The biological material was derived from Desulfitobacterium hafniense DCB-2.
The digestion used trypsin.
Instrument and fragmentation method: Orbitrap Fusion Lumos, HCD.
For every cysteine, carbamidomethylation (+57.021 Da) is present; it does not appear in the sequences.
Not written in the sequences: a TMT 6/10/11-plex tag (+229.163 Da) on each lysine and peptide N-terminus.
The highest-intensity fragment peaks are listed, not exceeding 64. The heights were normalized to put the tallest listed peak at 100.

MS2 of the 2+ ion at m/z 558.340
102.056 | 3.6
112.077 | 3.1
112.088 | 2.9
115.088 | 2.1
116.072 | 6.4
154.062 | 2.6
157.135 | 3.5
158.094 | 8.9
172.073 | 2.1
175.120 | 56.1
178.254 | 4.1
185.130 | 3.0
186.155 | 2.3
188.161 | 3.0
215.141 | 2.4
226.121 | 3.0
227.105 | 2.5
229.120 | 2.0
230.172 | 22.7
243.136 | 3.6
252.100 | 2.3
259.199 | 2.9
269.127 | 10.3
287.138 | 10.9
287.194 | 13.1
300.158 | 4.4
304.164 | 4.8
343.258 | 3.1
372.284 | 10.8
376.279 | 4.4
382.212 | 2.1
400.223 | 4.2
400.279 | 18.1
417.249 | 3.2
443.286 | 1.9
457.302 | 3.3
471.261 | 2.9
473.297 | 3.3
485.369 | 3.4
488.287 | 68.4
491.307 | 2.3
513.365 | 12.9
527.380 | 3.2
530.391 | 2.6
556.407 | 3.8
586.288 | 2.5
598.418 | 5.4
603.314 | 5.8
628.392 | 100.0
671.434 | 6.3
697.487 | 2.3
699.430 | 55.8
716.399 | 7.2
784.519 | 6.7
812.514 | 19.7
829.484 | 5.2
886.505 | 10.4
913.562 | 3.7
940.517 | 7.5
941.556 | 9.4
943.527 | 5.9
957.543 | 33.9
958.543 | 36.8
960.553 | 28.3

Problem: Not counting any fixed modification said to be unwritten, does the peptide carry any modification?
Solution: Modifications to report: none.

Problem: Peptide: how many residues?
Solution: A total of 8 residues.

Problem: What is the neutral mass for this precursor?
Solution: A neutral mass of 1114.665 Da follows from (m/z − 1.00728) × 2.

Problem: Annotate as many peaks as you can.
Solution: 175.12 [y1]; 304.16 [y2]; 417.25 [y3]; 488.29 [y4]; 603.31 [y5]; 716.40 [y6]; 829.48 [y7]; 287.19 [b1]; 400.28 [b2]; 513.37 [b3]; 628.39 [b4]; 699.43 [b5]; 812.51 [b6]; 941.56 [b7]; 158.09 [y1-NH3]; 287.14 [y2-NH3]; 400.22 [y3-NH3]; 471.26 [y4-NH3]; 586.29 [y5-NH3]; 259.20 [a1]; 372.28 [a2]; 485.37 [a3]; 671.43 [a5]; 784.52 [a6]; 913.56 [a7]; 157.14 [int(AL-CO)]; 185.13 [int(AL)]; 215.14 [int(LE-CO)]; 229.12 [int(LD)]; 243.14 [int(LE)]; 300.16 [int(LDA)]; 102.06 [immonium E]; 112.09 [immonium R-NH3]; 230.17 [cleaved tag]

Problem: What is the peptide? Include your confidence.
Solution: GLLDALER, almost certain, 99%

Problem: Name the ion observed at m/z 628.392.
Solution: That's b4 at m/z 628.392, in other words the first 4 residues (GLLD), charge 1+.

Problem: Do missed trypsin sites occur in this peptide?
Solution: None present.

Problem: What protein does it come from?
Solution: RNA polymerase, sigma 28 subunit, FliA/WhiG (Dhaf_4127, B8FTP4), residues 52 to 59.